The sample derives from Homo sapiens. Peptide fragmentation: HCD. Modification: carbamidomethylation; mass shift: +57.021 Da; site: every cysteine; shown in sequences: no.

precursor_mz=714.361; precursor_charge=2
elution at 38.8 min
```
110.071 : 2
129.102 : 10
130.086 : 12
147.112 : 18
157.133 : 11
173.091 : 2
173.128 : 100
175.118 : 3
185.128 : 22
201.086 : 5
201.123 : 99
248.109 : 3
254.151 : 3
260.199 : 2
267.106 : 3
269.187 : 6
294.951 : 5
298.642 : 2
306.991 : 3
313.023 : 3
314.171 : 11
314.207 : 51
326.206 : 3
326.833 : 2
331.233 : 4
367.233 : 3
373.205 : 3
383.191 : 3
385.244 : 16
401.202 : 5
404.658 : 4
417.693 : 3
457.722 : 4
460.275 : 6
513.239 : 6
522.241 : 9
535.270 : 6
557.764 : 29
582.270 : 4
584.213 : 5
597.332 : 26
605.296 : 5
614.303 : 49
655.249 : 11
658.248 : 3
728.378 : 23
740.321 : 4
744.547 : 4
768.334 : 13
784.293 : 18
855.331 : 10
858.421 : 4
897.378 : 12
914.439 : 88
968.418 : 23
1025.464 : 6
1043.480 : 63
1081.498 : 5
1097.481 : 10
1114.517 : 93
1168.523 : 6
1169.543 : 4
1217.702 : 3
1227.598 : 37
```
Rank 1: SIIAEGEMHEAIK
Reliability: very high
Monoisotopic mass: 1426.7126 Da; Share of listed intensity explained: 82%; Cleavages seen: 10 of 12; Taxon: Homo sapiens; Measured neutral mass: 1426.707 Da; Order taken from the database: S1-I2, G6-E7
Matched peaks: y1 (147.112) | y2 (260.199) | y3 (331.233) | y4 (460.275) | y5 (597.332) | y6 (728.378) | y8 (914.439) | y8 2+ (457.722) | y9 (1043.480) | y9 2+ (522.241) | y10 (1114.517) | y10 2+ (557.764) | y11 (1227.598) | y11 2+ (614.303) | b2 (201.123) | b3 (314.207) | b4 (385.244) | b10 (1097.481) | b11 (1168.523) | y1-H2O (129.102) | y1-NH3 (130.086) | y9-H2O (1025.464) | y9-H2O 2+ (513.239) | y11-H2O 2+ (605.296) | b4-H2O (367.233) | a2 (173.128) | internal-IA-CO (157.133) | internal-AE-CO (173.091) | internal-IA (185.128) | internal-AE (201.086) | internal-HE (267.106) | internal-IAE (314.171) | Imm-H (110.071)